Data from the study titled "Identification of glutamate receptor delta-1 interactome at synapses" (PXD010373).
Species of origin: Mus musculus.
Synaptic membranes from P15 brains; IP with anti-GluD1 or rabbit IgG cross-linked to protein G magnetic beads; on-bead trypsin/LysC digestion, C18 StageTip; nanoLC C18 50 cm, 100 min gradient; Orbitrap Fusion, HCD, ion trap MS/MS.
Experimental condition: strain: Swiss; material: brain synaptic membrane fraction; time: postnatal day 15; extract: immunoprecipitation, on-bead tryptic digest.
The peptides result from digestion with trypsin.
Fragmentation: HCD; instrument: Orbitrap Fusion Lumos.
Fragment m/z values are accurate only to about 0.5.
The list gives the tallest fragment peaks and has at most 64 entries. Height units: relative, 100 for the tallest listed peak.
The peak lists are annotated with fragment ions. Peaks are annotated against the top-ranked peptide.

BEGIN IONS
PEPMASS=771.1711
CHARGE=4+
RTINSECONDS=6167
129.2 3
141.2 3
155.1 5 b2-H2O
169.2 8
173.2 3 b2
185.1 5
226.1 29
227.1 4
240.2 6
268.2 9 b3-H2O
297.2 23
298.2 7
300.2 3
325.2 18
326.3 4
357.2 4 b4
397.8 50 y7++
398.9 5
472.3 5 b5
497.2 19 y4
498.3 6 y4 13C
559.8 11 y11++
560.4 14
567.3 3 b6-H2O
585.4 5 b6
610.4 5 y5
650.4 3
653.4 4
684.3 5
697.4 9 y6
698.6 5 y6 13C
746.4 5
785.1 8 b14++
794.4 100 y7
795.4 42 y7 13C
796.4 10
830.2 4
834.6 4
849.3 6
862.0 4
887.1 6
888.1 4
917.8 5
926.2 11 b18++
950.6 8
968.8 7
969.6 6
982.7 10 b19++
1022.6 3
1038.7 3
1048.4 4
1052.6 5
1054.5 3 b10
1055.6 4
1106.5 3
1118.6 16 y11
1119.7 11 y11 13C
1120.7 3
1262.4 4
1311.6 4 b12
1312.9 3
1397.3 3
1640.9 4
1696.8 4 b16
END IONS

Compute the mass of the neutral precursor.
M = (m/z − 1.00728) × 4 = 3080.655 Da.

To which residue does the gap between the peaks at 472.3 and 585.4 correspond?
For a gap of 113.1, the match is leucine or isoleucine (L/I), with residue mass 113.1.

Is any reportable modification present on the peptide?
No, there is none to report.

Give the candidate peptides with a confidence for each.
ATLADIVEQLQEKEAGPGIPAGVPSLPQPR (confident, 99%)

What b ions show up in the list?
b2, b4, b5, b6, b10, b12, b14, b16, b18 and b19.

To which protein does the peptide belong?
Spectrin beta chain (Sptbn4, Q8VIE5), residues 2317 to 2346.